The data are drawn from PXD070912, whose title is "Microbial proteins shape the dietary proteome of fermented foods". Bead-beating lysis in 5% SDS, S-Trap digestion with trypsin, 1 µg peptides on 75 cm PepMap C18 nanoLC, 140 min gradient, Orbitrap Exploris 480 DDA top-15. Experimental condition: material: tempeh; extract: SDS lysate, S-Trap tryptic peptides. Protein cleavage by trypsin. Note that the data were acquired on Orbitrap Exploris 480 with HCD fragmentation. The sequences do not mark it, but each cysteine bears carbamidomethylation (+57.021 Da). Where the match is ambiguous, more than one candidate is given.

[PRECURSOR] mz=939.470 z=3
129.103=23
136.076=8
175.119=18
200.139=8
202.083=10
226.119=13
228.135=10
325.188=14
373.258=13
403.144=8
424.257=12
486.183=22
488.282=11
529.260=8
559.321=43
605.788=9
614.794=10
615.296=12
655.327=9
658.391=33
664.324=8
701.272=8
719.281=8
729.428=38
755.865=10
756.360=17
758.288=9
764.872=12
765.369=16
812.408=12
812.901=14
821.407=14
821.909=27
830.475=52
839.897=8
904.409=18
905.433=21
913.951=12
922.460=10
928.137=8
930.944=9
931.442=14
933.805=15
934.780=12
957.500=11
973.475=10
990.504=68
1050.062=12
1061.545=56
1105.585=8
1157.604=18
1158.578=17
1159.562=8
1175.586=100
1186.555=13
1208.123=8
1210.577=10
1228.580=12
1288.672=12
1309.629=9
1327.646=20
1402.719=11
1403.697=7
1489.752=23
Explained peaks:
y1	175.12
int(QV-CO)	200.14
int(SN)	202.08
int(PQ)	226.12
int(QV)	228.14
int(PQV)	325.19
y3	373.26
b4	403.14
int(PQVV)	424.26
b5-H2O	486.18
y4	488.28
y5	559.32
b12-H2O^2+	605.79
b12^2+	614.79
b12^2+ iso1	615.30
b13-H2O^2+	655.33
y6	658.39
b13^2+	664.32
b7-H2O	701.27
b7	719.28
y7	729.43
b15-H2O^2+	755.87
b15-NH3^2+	756.36
b8-H2O	758.29
b15^2+	764.87
b15^2+ iso1	765.37
b16-H2O^2+	812.41
b16-NH3^2+	812.90
b16^2+	821.41
b16^2+ iso1	821.91
y8	830.48
b9	904.41
b18-NH3^2+	905.43
b18^2+	913.95
precursor-NH3^3+	933.81
y9-NH3	973.48
y9	990.50
y10	1061.55
y11	1175.59
b12-H2O	1210.58
b12	1228.58
y12	1288.67
b13-H2O	1309.63
b13	1327.65
y13	1402.72
y14	1489.75
Sequences that fit:
- EGTDTSQGKPQVVSNINACTAVADVVR [high, 99%]
Elemental formula: C115H194N36O44S
Theoretical neutral mass: 2815.3770 Da
Backbone bonds with an ion: 17 of 26
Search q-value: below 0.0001
Precursor neutral mass: 2815.388 Da